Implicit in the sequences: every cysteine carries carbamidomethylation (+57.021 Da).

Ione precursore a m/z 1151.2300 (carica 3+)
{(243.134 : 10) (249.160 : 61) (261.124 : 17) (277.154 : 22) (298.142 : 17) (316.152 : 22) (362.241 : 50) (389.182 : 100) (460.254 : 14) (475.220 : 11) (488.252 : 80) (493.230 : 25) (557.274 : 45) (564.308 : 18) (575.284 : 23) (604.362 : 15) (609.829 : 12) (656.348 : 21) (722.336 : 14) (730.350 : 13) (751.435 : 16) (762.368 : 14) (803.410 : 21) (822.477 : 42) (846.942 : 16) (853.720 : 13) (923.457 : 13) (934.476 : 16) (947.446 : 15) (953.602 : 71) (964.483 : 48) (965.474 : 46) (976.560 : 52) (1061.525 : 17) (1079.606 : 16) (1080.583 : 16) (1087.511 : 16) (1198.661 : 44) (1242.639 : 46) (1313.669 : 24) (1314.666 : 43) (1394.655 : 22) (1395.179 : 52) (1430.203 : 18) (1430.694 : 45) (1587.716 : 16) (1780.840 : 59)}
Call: YLSEVASGDN[+0.9840]KQTTVSNSQQAYQEAFEISKK
Confidence: tentative
Could also be: YLSEVASGDNKQ[+0.9840]TTVSNSQQAYQEAFEISKK, doubtful; YLSEVASGDNKQTTVSN[+0.9840]SQQAYQEAFEISKK, doubtful; YLSEVASGDNKQTTVSNSQQAYQEAFEISKK via the M+1 peak, doubtful
Fragment annotation, taking the likeliest candidate:
y3 +SKK	362.24
y5 +EI	604.36
y6 +F	751.44
y7 +A	822.48
y10 +YQE	1242.64
y11 +A	1313.67
y25²⁺	1395.18
y26²⁺ +A	1430.69
b2 +YL	277.15
b4 +SE	493.23
b13	1394.66
y8-NH3	934.48
b4-H2O	475.22
a2	249.16
internal SEV-H2O	298.14
internal SEV	316.15

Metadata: The sample was obtained from Homo sapiens. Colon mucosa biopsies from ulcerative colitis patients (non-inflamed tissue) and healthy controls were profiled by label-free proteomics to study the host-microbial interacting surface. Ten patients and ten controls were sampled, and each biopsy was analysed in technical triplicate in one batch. Sample conditions: material: colon mucosa biopsy (sigmoid); clinical group: healthy control; method: nanoLC C18, Q Exactive Plus, positive DDA, label-free. The digest was prepared with trypsin. Method used for fragmentation: HCD.